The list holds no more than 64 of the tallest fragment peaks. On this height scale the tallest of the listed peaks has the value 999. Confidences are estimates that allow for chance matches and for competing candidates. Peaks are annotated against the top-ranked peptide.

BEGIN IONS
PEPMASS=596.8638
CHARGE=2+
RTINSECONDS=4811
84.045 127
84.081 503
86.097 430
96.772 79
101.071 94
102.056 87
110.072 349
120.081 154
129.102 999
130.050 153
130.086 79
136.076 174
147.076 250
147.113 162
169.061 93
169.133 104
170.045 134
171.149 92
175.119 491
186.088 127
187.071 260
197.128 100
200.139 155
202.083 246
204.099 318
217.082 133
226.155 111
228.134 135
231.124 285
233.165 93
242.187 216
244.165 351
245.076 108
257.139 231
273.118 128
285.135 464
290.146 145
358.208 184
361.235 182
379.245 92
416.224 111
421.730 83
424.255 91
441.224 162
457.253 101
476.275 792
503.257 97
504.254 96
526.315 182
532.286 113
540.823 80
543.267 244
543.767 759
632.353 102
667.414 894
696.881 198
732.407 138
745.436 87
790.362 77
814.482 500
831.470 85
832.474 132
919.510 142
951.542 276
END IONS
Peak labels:
84.081  imm(K-NH3)
86.097  imm(L/I)
110.072  imm(H)
120.081  imm(F)
129.102  y_1-H2O+
130.086  y_1-NH3+
147.113  y_1+
226.155  y_2-H2O+
242.187  b_2+
244.165  y_2+
358.208  y_3+
361.235  b_3-H2O+
379.245  b_3+
424.255  int PLVN
476.275  y_8++
526.315  b_4+
667.414  y_6+
814.482  y_7+
951.542  y_8+
First choice: LKHFPLVNPK
Confidence: 99%
Modified residues: none
Molecular formula: C58H93N15O12
Calculated mass: 1191.7128 Da
Precursor mass error: +0.2 ppm
Explained intensity: 46%
Cleavages seen: 6 of 9
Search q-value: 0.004
Residues whose order the peaks leave open: L1-K2, P5-V7

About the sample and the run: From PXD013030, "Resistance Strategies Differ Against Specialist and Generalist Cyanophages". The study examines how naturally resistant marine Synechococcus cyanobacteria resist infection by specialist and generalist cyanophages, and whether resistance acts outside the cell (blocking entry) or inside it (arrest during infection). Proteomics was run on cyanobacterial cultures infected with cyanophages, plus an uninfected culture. Experimental condition: organism: Synechococcus; treatment: cyanophage infection. Digestion protease: trypsin. Which instrument and fragmentation? Q Exactive and HCD.